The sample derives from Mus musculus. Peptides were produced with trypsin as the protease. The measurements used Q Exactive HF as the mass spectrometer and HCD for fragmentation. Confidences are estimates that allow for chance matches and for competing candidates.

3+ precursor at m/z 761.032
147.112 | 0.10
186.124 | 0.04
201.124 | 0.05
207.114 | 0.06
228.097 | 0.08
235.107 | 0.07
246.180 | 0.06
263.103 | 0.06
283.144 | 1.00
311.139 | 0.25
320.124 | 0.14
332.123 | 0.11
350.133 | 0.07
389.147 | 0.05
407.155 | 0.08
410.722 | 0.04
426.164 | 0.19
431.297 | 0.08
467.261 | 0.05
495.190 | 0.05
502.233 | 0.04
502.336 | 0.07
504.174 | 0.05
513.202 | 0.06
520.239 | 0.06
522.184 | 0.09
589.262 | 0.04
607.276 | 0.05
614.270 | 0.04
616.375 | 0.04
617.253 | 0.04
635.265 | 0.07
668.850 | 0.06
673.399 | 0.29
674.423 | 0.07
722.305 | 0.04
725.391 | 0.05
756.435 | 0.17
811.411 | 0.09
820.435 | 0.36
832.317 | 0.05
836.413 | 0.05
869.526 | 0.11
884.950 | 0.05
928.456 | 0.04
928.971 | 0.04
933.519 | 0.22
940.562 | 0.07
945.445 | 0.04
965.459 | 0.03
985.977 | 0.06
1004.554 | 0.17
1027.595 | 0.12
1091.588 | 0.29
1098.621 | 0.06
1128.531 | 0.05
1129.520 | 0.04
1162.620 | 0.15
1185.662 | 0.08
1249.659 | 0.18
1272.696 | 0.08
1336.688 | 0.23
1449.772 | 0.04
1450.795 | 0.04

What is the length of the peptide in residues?
It has 21 residues.

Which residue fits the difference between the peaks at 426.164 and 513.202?
The match is serine (S): gap 87.038, residue mass 87.032.

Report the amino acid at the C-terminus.
K, lysine.

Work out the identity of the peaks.
147.11 [y1] | 246.18 [y2] | 431.30 [y3] | 502.34 [y4] | 616.38 [y5] | 673.40 [y6] | 820.44 [y7] | 410.72 [y7++] | 933.52 [y8] | 467.26 [y8++] | 1004.55 [y9] | 1091.59 [y10] | 1162.62 [y11] | 1249.66 [y12] | 1336.69 [y13] | 668.85 [y13++] | 1449.77 [y14] | 725.39 [y14++] | 811.41 [y16++] | 884.95 [y17++] | 928.46 [y18++] | 985.98 [y19++] | 311.14 [b2] | 426.16 [b3] | 513.20 [b4] | 832.32 [b7] | 756.44 [y7-CH4SO] | 869.53 [y8-CH4SO] | 940.56 [y9-CH4SO] | 1027.60 [y10-CH4SO] | 1098.62 [y11-CH4SO] | 1185.66 [y12-CH4SO] | 1272.70 [y13-CH4SO] | 495.19 [b4-H2O] | 283.14 [a2] | 201.12 [int. LS] | 207.11 [int. SF-CO] | 235.11 [int. SF] | 263.10 [int. FD] | 320.12 [int. FGD] | 332.12 [int. FDS-H2O] | 350.13 [int. FDS] | 407.16 [int. DSFG]

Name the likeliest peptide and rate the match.
YFDSFGDLSSASAIM[Oxidation]GNAK[Carbamidomethyl]VK 90%